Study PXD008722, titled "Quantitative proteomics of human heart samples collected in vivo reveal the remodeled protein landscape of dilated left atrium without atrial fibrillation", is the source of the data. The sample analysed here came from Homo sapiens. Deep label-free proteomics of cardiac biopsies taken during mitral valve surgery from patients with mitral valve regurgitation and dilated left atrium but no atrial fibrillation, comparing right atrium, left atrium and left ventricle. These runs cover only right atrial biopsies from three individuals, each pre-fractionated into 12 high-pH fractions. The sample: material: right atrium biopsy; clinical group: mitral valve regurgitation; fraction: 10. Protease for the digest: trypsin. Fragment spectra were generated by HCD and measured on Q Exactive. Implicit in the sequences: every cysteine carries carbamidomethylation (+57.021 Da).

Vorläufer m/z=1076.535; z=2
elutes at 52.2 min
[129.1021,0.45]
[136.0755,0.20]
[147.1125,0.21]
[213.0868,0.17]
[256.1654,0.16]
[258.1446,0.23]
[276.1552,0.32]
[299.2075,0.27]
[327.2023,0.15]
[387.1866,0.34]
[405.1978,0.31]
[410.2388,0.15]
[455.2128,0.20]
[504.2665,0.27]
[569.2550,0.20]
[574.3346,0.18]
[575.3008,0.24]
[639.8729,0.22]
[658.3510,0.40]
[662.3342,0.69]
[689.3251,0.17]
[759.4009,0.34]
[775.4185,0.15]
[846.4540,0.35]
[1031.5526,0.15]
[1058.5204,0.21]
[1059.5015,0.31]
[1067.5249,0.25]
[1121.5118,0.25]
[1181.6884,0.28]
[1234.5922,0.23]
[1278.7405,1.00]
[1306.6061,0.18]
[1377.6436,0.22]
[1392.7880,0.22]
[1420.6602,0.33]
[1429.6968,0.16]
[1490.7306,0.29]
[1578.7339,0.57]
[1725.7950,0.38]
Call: KAVQFGTGELCDAISAVEEK
Certainty: almost certain, 99%
Modified residues: only the fixed ones | Formula: C92H150N24O33S | Calculated mass: 2151.0518 Da | Explained intensity: 63% | Bond coverage: 14 of 19 | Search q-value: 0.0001 | Protein match: KIF-binding protein (KIFBP, Q96EK5) | Residues: 361-380 | Organism: Homo sapiens | Observed mass: 2151.055 Da
Fragment annotation:
| m/z | ion |
|---|---|
| 147.1125 | y1 |
| 276.1552 | y2 |
| 405.1978 | y3 |
| 504.2665 | y4 |
| 575.3008 | y5 |
| 662.3342 | y6 |
| 775.4185 | y7 |
| 846.4540 | y8 |
| 1121.5118 | y10 |
| 1234.5922 | y11 |
| 1420.6602 | y13 |
| 1578.7339 | y15 |
| 1725.7950 | y16 |
| 299.2075 | b3 |
| 574.3346 | b5 |
| 1031.5526 | b10 |
| 1306.6061 | b12 |
| 1377.6436 | b13 |
| 689.3251 | b13^2+ |
| 1490.7306 | b14 |
| 129.1021 | y1-H2O |
| 258.1446 | y2-H2O |
| 387.1866 | y3-H2O |
| 410.2388 | b4-NH3 |
| 1067.5249 | prec-H2O^2+ |